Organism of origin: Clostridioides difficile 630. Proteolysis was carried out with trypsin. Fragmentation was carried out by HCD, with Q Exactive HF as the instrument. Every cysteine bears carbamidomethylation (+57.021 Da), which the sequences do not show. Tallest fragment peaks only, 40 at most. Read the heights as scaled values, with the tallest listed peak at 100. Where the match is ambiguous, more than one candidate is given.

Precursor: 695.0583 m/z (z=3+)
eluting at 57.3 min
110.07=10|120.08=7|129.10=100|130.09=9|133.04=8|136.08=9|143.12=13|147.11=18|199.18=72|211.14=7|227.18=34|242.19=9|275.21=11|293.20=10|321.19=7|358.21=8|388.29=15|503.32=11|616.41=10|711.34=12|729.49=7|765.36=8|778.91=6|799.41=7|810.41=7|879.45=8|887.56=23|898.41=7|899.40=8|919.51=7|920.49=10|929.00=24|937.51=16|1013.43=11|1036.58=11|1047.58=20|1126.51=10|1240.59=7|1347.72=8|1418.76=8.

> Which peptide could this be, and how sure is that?
LIVTTHASNVCGTLIDIKK
Match probability: 0.99
Other contenders: -

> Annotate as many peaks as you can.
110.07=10 [Imm-H]|120.08=7 [unassigned]|129.10=100 [y1-H2O]|130.09=9 [y1-NH3]|133.04=8 [Imm-C(cam)]|136.08=9 [unassigned]|143.12=13 [unassigned]|147.11=18 [y1]|199.18=72 [a2]|211.14=7 [unassigned]|227.18=34 [b2]|242.19=9 [internal IK]|275.21=11 [y2]|293.20=10 [unassigned]|321.19=7 [unassigned]|358.21=8 [unassigned]|388.29=15 [y3]|503.32=11 [y4]|616.41=10 [y5]|711.34=12 [unassigned]|729.49=7 [y6]|765.36=8 [unassigned]|778.91=6 [unassigned]|799.41=7 [unassigned]|810.41=7 [unassigned]|879.45=8 [y16++]|887.56=23 [y8]|898.41=7 [unassigned]|899.40=8 [unassigned]|919.51=7 [b9-H2O]|920.49=10 [b9-NH3]|929.00=24 [y17++]|937.51=16 [b9]|1013.43=11 [unassigned]|1036.58=11 [b10]|1047.58=20 [y9]|1126.51=10 [unassigned]|1240.59=7 [unassigned]|1347.72=8 [y12]|1418.76=8 [y13].

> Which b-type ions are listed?
b2, b9 and b10.